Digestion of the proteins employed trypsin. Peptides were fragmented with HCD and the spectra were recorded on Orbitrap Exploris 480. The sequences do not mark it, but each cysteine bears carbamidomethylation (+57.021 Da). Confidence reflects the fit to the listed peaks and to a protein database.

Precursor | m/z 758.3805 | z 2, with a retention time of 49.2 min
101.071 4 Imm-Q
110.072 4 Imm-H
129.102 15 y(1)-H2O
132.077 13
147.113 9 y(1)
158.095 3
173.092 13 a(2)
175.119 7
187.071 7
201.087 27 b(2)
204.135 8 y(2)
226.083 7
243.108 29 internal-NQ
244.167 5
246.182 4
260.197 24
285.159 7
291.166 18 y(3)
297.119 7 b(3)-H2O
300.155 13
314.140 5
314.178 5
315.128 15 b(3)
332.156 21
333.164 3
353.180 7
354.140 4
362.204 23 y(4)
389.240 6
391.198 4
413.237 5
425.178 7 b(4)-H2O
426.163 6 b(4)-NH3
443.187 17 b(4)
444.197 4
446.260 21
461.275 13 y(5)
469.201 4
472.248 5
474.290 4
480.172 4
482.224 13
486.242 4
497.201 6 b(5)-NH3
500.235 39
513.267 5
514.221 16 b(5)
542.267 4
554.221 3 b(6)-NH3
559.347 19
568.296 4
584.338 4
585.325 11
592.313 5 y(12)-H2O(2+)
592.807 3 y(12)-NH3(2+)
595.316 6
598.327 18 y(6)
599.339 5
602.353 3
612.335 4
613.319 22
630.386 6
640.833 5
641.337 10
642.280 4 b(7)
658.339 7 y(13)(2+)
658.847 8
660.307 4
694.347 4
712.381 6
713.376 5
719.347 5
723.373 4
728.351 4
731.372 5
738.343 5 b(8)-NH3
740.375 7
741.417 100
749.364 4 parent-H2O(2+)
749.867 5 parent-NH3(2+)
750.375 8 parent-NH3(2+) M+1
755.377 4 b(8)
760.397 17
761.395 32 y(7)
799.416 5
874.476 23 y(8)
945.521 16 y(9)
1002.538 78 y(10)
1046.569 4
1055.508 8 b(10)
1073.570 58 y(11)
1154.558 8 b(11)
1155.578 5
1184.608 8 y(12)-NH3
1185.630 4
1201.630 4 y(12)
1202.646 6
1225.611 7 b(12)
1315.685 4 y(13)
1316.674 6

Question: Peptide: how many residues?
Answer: It has 15 residues.

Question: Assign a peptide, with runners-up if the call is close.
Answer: AENQAGAIYHVASGK
Estimated probability: 99%
Alternatives: n/a